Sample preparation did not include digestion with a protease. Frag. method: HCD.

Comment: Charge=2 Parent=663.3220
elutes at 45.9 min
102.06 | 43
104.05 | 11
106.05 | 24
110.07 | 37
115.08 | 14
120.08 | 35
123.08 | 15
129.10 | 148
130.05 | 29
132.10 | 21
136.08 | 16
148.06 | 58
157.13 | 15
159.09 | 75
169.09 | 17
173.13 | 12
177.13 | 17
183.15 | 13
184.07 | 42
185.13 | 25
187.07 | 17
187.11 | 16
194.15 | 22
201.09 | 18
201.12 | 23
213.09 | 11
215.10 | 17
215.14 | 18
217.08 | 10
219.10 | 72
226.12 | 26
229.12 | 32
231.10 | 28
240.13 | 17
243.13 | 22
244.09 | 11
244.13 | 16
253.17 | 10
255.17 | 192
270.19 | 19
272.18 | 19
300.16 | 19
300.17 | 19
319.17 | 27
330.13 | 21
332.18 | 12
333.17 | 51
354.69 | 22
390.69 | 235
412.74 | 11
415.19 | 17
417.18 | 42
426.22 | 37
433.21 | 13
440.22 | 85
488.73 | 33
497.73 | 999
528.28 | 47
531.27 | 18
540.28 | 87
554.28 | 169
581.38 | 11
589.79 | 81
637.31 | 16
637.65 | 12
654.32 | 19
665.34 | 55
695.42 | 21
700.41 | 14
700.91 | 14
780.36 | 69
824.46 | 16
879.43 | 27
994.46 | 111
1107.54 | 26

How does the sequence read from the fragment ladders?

Given a precursor m/z of 663.3220 and a charge of 2+, the neutral mass equals 1324.629 Da.

y-ion ladder, read starting at the C-terminus, from H2O plus a proton (19.018):
y1 148.06: +129.04 = E
y2 219.10: +71.04 = A
y3 332.18: +113.08 = L/I
The gap from the last y ion to the whole peptide (MH+) is 993.46, which corresponds to a gap, not read here

Stepping through the b ions from the N-terminus, beginning from a proton (1.007):
b1 130.05: +129.04 = maybe E
b3 415.19: +285.14 = possibly E + R, or V + W (order not shown)
b4 528.28: +113.09 = L/I
b5 665.34: +137.06 = H
b6 780.36: +115.02 = D
b7 879.43: +99.07 = V
b8 994.46: +115.03 = D
b9 1107.54: +113.08 = L/I
What remains between the final b ion and the whole peptide (MH+, less water)? 200.09 = possibly A + E (order not shown)

That gives (129.04 Da)(285.14 Da)LHDVDLAE; these steps do not settle the rest. Leu and Ile weigh the same, so both are written L.

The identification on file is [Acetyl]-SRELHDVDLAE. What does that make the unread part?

[Acetyl]-S weighs 129.043, for the gap of 129.04.
RE weighs 285.144, for the gap of 285.14.
Its calculated mass is 1324.626 Da, and the precursor gives 1324.629.

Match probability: 0.99
What each peak is: 102.06 is a1; 110.07 is immonium H; 130.05 is b1; 148.06 is y1; 157.13 is int(LA-CO); 185.13 is int(LA); 187.11 is int(DV-CO); 201.09 is y2-H2O; 201.12 is int(DL-CO); 215.10 is int(DV); 215.14 is int(EL-CO); 219.10 is y2; 229.12 is int(DL); 243.13 is int(EL); 300.16 is int(DLA); 330.13 is int(DVD); 332.18 is y3; 333.17 is b5++; 390.69 is b6++; 415.19 is b3; 440.22 is b7++; 488.73 is b8-H2O++; 497.73 is b8++; 528.28 is b4; 554.28 is b9++; 589.79 is b10++; 654.32 is parent-H2O++; 665.34 is b5; 780.36 is b6; 879.43 is b7; 994.46 is b8; 1107.54 is b9